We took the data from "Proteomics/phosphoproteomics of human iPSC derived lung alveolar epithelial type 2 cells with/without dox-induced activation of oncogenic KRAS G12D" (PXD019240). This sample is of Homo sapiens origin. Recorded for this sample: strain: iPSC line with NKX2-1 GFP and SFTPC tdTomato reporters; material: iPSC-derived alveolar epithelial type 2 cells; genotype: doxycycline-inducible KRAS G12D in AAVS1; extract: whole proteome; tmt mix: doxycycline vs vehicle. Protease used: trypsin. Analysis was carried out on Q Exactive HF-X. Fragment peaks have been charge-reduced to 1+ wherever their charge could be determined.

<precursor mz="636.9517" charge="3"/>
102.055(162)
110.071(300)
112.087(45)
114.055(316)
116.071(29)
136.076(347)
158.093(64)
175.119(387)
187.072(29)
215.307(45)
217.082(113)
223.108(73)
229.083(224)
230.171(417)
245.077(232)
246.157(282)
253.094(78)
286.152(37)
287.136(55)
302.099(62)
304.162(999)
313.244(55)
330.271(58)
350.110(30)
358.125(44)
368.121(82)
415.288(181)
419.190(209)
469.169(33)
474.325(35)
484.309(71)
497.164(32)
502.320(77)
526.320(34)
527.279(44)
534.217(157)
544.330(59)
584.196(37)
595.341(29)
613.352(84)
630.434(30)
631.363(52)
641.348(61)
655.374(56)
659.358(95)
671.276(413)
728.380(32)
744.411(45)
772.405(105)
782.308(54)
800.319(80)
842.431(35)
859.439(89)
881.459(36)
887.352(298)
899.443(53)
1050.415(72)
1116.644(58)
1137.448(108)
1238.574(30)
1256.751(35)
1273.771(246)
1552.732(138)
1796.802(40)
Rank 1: (+42.01)-ADEGK(+229.16)SYSEHDDER
Probability: 99%
PTMs: acetylation on the N-terminus and a TMT 6/10/11-plex tag on K5; Calculated monoisotopic mass: 1907.8336 Da; Error: -0.2 ppm; Bond coverage: 12 of 13
Peak identities: 304.162 y(2), 230.171 whole tag, 671.276 y(5), 175.119 y(1), 136.076 imm. Y, 114.055 b(1), 110.071 imm. H, 887.352 y(7), 245.077 int. DE, 229.083 b(2), 419.190 y(3), 415.288 int. GK(+229.16), 102.055 imm. E, 534.217 y(4), 217.082 int. SE, 1137.448 y(9), 772.405 b(5), 659.358 int. DEGK(+229.16), 859.439 b(6), 368.121 int. HDD, 800.319 y(6), 253.094 int. HD, 502.320 int. GK(+229.16)S, 1050.415 y(8), 484.309 int. GK(+229.16)S-H2O, 158.093 y(1)-NH3, 302.099 int. DEG, 544.330 int. EGK(+229.16), 287.136 y(2)-NH3, 782.308 y(6)-H2O, 631.363 int. EGK(+229.16)S, 112.087 imm. R-NH3, 744.411 a(5), 358.125 b(3), 286.152 y(2)-H2O, 526.320 int. EGK(+229.16)-H2O, 469.169 int. SEHD, 497.164 int. EHDD, 1238.574 b(9), 187.072 int. EG